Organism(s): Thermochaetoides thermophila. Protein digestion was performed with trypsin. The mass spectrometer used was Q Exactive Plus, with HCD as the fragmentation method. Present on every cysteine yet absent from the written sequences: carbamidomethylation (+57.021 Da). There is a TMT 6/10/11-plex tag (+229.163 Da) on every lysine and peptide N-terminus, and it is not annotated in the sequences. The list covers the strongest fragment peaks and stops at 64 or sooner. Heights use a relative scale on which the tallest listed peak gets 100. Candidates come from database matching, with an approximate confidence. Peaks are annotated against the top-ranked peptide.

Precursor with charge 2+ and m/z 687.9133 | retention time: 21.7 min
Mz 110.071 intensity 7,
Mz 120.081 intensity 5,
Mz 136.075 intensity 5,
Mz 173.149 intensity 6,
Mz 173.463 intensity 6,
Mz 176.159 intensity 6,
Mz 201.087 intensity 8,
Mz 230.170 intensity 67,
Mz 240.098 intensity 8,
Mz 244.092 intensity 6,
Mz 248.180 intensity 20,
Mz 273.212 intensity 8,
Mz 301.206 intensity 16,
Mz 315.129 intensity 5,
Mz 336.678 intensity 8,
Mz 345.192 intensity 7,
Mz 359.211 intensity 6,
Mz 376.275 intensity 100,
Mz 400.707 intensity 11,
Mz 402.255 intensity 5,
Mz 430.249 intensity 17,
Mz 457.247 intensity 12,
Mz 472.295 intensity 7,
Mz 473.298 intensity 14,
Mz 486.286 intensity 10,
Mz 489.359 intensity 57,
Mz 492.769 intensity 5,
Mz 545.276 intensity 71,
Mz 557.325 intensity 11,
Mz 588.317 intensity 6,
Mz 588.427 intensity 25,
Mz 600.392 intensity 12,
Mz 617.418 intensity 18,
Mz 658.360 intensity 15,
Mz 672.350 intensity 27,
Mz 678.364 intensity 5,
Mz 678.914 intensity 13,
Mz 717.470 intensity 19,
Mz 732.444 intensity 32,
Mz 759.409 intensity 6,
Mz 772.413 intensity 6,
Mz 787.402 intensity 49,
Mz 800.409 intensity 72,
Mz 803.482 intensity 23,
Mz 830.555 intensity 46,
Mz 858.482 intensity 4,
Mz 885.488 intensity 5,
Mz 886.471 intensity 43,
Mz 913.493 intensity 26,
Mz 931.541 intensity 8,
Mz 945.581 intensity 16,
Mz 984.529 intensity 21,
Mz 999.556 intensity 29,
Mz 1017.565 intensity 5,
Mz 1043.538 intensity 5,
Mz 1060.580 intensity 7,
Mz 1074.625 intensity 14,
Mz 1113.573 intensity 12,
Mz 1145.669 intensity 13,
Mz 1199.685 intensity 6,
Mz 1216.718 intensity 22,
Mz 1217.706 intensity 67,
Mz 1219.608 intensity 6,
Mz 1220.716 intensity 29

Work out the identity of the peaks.
376.275: y1
489.359: y2
588.427: y3
717.470: y4
830.555: y5
945.581: y6
473.298: y6²⁺
1074.625: y7
301.206: b1
430.249: b2
545.276: b3
658.360: b4
787.402: b5
886.471: b6
999.556: b7
273.212: a1
402.255: a2
759.409: a5
858.482: a6
678.914: prec-H2O²⁺
230.170: whole tag

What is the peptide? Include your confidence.
AEDLEVIK
Certainty: 99%
Alternatives: none close